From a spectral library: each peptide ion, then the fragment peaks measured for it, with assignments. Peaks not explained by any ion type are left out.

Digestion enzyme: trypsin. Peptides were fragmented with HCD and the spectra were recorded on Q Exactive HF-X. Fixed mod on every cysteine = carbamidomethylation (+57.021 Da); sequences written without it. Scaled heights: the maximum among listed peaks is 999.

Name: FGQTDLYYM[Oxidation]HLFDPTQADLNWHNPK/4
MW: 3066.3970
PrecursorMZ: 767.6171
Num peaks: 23
101.0727 262 immonium Q
110.0731 204 immonium H
120.0826 999 immonium F
129.1040 109 y(1)-H2O
130.0880 228 y(1)-NH3
136.0776 148 immonium Y
147.1148 567 y(1)
177.1044 94 a(2)
205.1002 172 b(2)
244.1687 251 y(2)
330.1701 79 internal-TDL
333.1600 112 b(3)
358.2130 119 y(3)
495.2779 76 y(4)
681.3529 70 y(5)
702.3446 70 y(12)-NH3++
710.8608 267 y(12)++
795.3965 102 y(6)
825.3879 70 b(7)
908.4828 76 y(7)
966.9878 72 y(16)++
1023.5123 106 y(8)
1094.5520 143 y(9)
ID confidence: 0.99

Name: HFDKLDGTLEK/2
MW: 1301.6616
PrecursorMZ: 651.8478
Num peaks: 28
110.0731 999 immonium H
129.1042 440 y(1)-H2O
130.0882 196 y(1)-NH3
147.1149 422 y(1)
257.1432 501 a(2)
276.1595 333 y(2)
285.1385 726 b(2)
382.1560 108 b(3)-H2O
389.2438 121 y(3)
400.1665 136 b(3)
448.7231 57 b(8)-H2O++
505.2692 64 b(9)-H2O++
528.2653 68 b(4)
547.3164 304 y(5)
578.7934 114 b(10)++
583.3165 190 y(10)++
623.3381 64 b(5)-H2O
642.8433 307 precursor-H2O++
662.3442 120 y(6)
756.3777 181 b(6)
775.4295 145 y(7)
903.5280 159 y(8)
914.4487 74 b(8)
1000.5441 63 y(9)-H2O
1018.5544 496 y(9)
1027.5309 99 b(9)
1156.5824 119 b(10)
1165.6251 304 y(10)
ID confidence: 0.99

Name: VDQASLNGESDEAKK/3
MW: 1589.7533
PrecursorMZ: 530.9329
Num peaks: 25
101.0728 77 immonium Q
101.1095 61 immonium K
102.0569 56 immonium E
129.1041 999 y(1)-H2O
130.0884 107 y(1)-NH3
147.1149 206 y(1)
187.1106 181 a(2)
215.1060 178 b(2)
315.1345 68 internal-DQA
343.1693 63 b(3)
346.2508 46 y(3)
475.2988 47 y(4)
480.7280 43 y(9)-NH3++
589.2953 84 y(11)++
616.3072 46 y(12)-NH3++
624.8142 137 y(12)++
677.3535 138 y(6)
679.8448 95 y(13)-H2O++
680.3312 161 y(13)-NH3++
746.3618 160 y(14)++
863.4241 160 y(8)
960.4523 50 y(9)-NH3
977.4637 180 y(9)
1090.5518 44 y(10)
1177.5956 64 y(11)
ID confidence: 0.99

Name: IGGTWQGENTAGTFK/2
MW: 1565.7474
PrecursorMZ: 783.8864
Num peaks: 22
129.1041 477 y(1)-H2O
147.1147 178 y(1)
159.0936 270 immonium W
171.1150 111 b(2)
216.1007 128 internal-GGT
228.1348 117 b(3)
294.1846 157 y(2)
301.1905 69 a(4)
311.1754 218 b(4)-H2O
329.1865 206 b(4)
402.1814 92 internal-GGTW
452.2562 196 y(4)
523.2932 157 y(5)
619.8000 71 y(11)++
624.3460 90 y(6)
738.3851 149 y(7)
867.4293 104 y(8)
924.4538 999 y(9)
1034.5084 78 y(10)-H2O
1035.4885 284 y(10)-NH3
1052.5142 419 y(10)
1238.5945 262 y(11)
ID confidence: 0.90

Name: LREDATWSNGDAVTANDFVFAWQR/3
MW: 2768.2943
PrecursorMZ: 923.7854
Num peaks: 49
120.0826 133 immonium F
145.0993 55 internal-AT-CO
159.0938 413 immonium W
172.0738 54 internal-NG
173.0943 78 internal-AT
175.1211 198 y(1)
201.1262 96 internal-VT
230.0801 57 internal-ND
286.1554 55 y(2)-NH3
288.1389 56 internal-TW
301.1187 51 internal-AND
303.1815 230 y(2)
374.1343 128 internal-SNGD
377.1490 71 internal-NDF
402.1666 131 internal-TAND
489.2635 397 y(3)
514.2680 99 b(4)
560.3019 440 y(4)
565.7709 56 b(10)++
585.3103 148 b(5)
614.2811 71 b(11)-H2O++
614.7747 86 b(11)-NH3++
623.2861 216 b(11)++
649.7982 126 b(12)-H2O++
658.8062 140 b(12)++
668.3435 58 b(6)-H2O
686.3508 248 b(6)
699.3333 52 b(13)-H2O++
707.3711 999 y(5)
749.8595 89 b(14)-H2O++
758.8661 81 b(14)++
806.4409 461 y(6)
872.4372 372 b(7)
908.9166 61 b(17)++
953.5112 432 y(7)
959.4656 161 b(8)
1068.5400 282 y(8)
1073.5105 123 b(9)
1130.5278 78 b(10)
1165.5619 55 y(9)-NH3
1182.5836 585 y(9)
1236.6055 69 y(10)-NH3
1245.5603 239 b(11)
1253.6199 364 y(10)
1316.6039 350 b(12)
1337.6458 141 y(11)-NH3
1354.6698 693 y(11)
1415.6730 255 b(13)
1453.7440 90 y(12)
ID confidence: 0.99